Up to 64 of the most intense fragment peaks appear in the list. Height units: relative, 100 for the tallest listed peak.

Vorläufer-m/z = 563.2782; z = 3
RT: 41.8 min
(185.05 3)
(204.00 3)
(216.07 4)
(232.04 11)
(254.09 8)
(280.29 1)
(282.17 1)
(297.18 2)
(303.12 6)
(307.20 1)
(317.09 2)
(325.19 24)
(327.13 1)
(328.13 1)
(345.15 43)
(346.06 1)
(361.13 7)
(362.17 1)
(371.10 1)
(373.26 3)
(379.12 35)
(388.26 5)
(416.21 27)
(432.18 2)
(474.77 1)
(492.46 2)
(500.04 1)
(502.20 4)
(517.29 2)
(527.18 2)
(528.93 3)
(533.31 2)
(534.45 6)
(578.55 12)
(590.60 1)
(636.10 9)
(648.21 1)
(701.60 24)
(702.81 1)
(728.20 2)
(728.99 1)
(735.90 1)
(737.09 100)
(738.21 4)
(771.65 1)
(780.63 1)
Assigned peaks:
216.07	b2
517.29	b9-18^2
533.31	b5
578.55	y9^2
636.10	y10^2
701.60	y11^2
737.09	y12^2
Proposed peptide: SKAMDAYRQQYQAK (confident, 99%)
Mods: none
Calculated monoisotopic mass: 1686.8148 Da
Share of listed intensity explained: 41%
Bonds covered: 4 of 13
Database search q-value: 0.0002
From protein: Orotate phosphoribosyltransferase (ura5, O94331)
Protein positions: 202-215
Measured neutral mass: 1686.813 Da
Residues the ladder does not order: S1-K2, A6-K14

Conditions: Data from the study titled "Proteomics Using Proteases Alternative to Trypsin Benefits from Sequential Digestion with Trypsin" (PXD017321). Sample: Schizosaccharomyces pombe OY26. The sample: strain: oy26; material: whole cell lysate; extract: in-gel digest with GluC. Protease used: Glu-C. The fragmentation method was CID, and the measurements were made on LTQ Orbitrap Elite. The fragment scans are low resolution (about ±0.5 m/z).